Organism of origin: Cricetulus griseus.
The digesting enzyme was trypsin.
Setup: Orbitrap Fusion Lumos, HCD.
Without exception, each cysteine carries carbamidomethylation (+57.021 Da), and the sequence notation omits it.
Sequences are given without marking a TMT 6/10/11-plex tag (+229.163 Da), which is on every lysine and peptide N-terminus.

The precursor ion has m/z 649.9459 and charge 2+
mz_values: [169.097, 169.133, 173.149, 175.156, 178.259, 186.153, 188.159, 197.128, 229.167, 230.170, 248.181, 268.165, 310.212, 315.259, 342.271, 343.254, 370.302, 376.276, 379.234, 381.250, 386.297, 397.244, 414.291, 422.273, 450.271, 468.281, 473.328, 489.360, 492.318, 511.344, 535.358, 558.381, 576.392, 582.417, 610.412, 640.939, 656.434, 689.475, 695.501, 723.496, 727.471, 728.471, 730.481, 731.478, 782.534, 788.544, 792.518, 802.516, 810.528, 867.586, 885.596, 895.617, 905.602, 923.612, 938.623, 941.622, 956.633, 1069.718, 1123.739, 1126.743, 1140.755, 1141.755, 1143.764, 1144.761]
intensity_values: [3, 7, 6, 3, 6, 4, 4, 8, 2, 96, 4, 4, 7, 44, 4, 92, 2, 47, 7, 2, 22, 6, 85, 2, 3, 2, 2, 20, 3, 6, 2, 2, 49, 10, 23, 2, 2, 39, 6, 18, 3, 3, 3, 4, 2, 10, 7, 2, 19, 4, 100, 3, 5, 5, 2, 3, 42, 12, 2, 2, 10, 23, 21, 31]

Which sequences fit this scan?
LAPVLSIK
How sure: secure, 99%

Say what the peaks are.
169.097	int. AP
169.133	int. PV-CO
197.128	int. PV
230.170	tag ion
268.165	int. APV
310.212	int. PVL
315.259	a1
343.254	b1
376.276	y1
381.250	int. APVL
386.297	a2
397.244	int. PVLS
414.291	b2
489.360	y2
511.344	b3
558.381	y3-H2O
576.392	y3
582.417	a4
610.412	b4
640.939	precursor-H2O++
689.475	y4
695.501	a5
723.496	b5
782.534	a6
788.544	y5
792.518	b6-H2O
810.528	b6
867.586	y6-H2O
885.596	y6
895.617	a7
905.602	b7-H2O
923.612	b7
938.623	y7-H2O
956.633	y7